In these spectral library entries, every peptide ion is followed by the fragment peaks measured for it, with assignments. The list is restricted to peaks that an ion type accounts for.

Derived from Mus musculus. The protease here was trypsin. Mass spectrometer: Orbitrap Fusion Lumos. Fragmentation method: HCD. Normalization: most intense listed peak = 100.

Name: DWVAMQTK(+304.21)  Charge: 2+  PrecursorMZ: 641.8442
101.0707 = 3 = immonium Q
104.0529 = 4 = immonium M
159.0917 = 4 = immonium W
171.1130 = 4 = VA internal
260.1065 = 5 = MQ internal
274.1188 = 42 = a(2)
284.1031 = 16 = b(2)-H2O
302.1137 = 100 = b(2)
305.2144 = 10 = intact tag
383.1709 = 2 = b(3)-H2O
401.1821 = 40 = b(3)
451.3201 = 46 = y(1)
472.2193 = 15 = b(4)
534.3585 = 4 = y(2)-H2O
552.3682 = 56 = y(2)
662.4162 = 8 = y(3)-H2O
663.4006 = 18 = y(3)-NH3
680.4270 = 30 = y(3)
811.4680 = 28 = y(4)
865.4792 = 2 = y(5)-NH3
882.5063 = 29 = y(5)
981.5724 = 3 = y(6)
Posterior probability: 99%

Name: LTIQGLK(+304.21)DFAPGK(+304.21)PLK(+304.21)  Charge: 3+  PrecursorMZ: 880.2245
120.0810 = 8 = immonium F
187.1443 = 7 = a(2)
197.1289 = 9 = b(2)-H2O
215.1396 = 18 = b(2)
299.1722 = 8 = IQG internal
305.2151 = 73 = intact tag
310.2120 = 12 = b(3)-H2O
451.3203 = 58 = y(1)
564.4082 = 12 = y(2)
587.3875 = 22 = PGK(+304.21) internal
624.4207 = 40 = y(6)++
658.4208 = 7 = APGK(+304.21) internal
659.9404 = 9 = y(7)++
661.4589 = 100 = y(3)
718.4445 = 7 = GLK(+304.21)D internal
733.4767 = 7 = y(8)++
797.5211 = 9 = PGK(+304.21)PL internal
989.6082 = 14 = b(13)++
1058.6914 = 7 = b(7)
1173.7131 = 25 = b(8)
1247.8318 = 31 = y(6)
1320.7841 = 15 = b(9)
1391.8286 = 19 = b(10)
Posterior probability: 99%

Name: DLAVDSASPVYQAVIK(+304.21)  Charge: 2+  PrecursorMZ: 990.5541
136.0757 = 8 = immonium Y
201.1235 = 26 = a(2)
229.1182 = 49 = b(2)
284.1604 = 6 = SPV internal
286.1393 = 10 = AVD internal
300.1557 = 53 = b(3)
305.2148 = 20 = intact tag
360.1917 = 9 = PVY internal
399.2233 = 10 = b(4)
451.3203 = 100 = y(1)
462.2377 = 6 = VYQA internal
559.2856 = 16 = PVYQA internal
564.4044 = 58 = y(2)
658.3592 = 7 = PVYQAV internal
663.4733 = 34 = y(3)
734.5092 = 34 = y(4)
741.3373 = 7 = b(8)-H2O
845.5421 = 10 = y(5)-NH3
862.5723 = 19 = y(5)
1025.6321 = 26 = y(6)
1221.7535 = 32 = y(8)
1308.7891 = 12 = y(9)
Posterior probability: 99%

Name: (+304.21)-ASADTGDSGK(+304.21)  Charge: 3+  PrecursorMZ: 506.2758
117.0659 = 3 = SG-CO internal
145.0610 = 8 = SG internal
159.0765 = 8 = SA internal
173.0558 = 4 = GD internal
175.0713 = 7 = DS-CO internal
189.0871 = 5 = DT-CO internal
199.0714 = 12 = DT-H2O internal
203.0665 = 6 = DS internal
217.0819 = 5 = DT internal
254.6744 = 3 = y(2)++
256.0931 = 6 = SAD-H2O internal
274.1038 = 15 = SAD internal
298.1906 = 5 = y(3)++
305.2147 = 15 = intact tag
346.6988 = 6 = y(4)-H2O++
348.2574 = 5 = a(1)
375.7018 = 4 = y(5)-NH3++
376.2519 = 28 = b(1)
435.2873 = 3 = a(2)
445.2737 = 14 = b(2)-H2O
451.3205 = 53 = y(1)
463.2839 = 40 = b(2)
508.3420 = 95 = y(2)
516.3104 = 9 = b(3)-H2O
534.3214 = 51 = b(3)
577.3639 = 5 = y(3)-H2O
595.3743 = 45 = y(3)
649.3486 = 100 = b(4)
692.3901 = 9 = y(4)-H2O
710.4024 = 13 = y(4)
749.4122 = 7 = y(5)-H2O
750.3979 = 11 = b(5)
767.4243 = 10 = y(5)
789.4096 = 5 = b(6)-H2O
807.4176 = 9 = b(6)
922.4465 = 10 = b(7)
Posterior probability: 99%